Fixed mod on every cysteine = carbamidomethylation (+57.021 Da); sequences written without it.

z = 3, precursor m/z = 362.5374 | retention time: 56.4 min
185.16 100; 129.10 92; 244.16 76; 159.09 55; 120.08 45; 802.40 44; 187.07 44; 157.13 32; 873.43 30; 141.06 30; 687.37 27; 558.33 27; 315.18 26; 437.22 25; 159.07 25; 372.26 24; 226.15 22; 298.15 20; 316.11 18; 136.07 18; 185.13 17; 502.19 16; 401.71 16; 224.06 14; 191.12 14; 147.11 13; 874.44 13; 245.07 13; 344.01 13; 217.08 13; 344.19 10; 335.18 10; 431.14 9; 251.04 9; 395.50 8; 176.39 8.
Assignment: VIADEWKPK
Certainty: very strong
Calculated monoisotopic mass: 1084.5917 Da
Explained intensity: 79%
Bonds covered: 7 of 8
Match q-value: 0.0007
Order not fixed by the main ion series: V1-I2
Fragment assignments: 129.10 = y1-H2O+; 147.11 = y1+; 157.13 = int IA-CO; 159.07 = int AD-CO; 159.09 = imm W; 185.13 = int IA; 185.16 = a2+; 187.07 = int AD; 217.08 = int DE-CO; 226.15 = y2-H2O+; 244.16 = y2+; 245.07 = int DE; 315.18 = int WK; 316.11 = int ADE; 335.18 = y5-H2O++; 344.19 = y5++; 372.26 = y3+; 401.71 = y6++; 437.22 = y7++; 502.19 = int ADEW; 558.33 = y4+; 687.37 = y5+; 802.40 = y6+; 873.43 = y7+

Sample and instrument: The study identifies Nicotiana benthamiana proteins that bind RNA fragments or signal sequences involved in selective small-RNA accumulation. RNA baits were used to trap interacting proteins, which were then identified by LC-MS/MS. Proteolysis: trypsin. Run on Orbitrap Exploris 480, fragmented with HCD.